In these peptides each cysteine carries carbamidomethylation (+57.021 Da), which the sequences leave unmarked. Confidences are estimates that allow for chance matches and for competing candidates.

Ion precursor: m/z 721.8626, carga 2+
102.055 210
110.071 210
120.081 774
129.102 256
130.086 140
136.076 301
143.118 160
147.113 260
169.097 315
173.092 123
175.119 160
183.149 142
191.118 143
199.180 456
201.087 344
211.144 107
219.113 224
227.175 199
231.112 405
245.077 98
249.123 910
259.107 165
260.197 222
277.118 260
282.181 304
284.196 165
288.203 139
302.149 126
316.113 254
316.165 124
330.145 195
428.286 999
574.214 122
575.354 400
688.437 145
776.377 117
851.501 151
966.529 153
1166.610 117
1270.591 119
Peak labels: 102.055 [a1]; 120.081 [immonium F]; 129.102 [y1-H2O]; 130.086 [y1-NH3]; 136.076 [immonium Y]; 147.113 [y1]; 169.097 [PA internal]; 173.092 [AE-CO internal]; 191.118 [FA-CO internal]; 201.087 [AE internal]; 219.113 [FA internal]; 245.077 [ED internal]; 249.123 [a2]; 259.107 [b2-H2O]; 260.197 [y2]; 277.118 [b2]; 282.181 [PAI internal]; 316.113 [AED internal]; 316.165 [FPA internal]; 330.145 [b3-H2O]; 428.286 [y4]; 574.214 [b5-H2O]; 575.354 [y5]; 688.437 [y6]; 851.501 [y7]; 966.529 [y8]; 1166.610 [y10]
Assignment: EFAEDYIFPAIK, 99%
Modifications: none
Chemical formula: C70H99N13O20
Calculated mass: 1441.7129 Da
Matched intensity: 75%
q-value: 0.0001
Protein's organism: Methanothermobacter thermautotrophicus
Measured neutral mass: 1441.711 Da

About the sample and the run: Protein digestion was performed with trypsin. Fragment spectra were generated by HCD and measured on Q Exactive.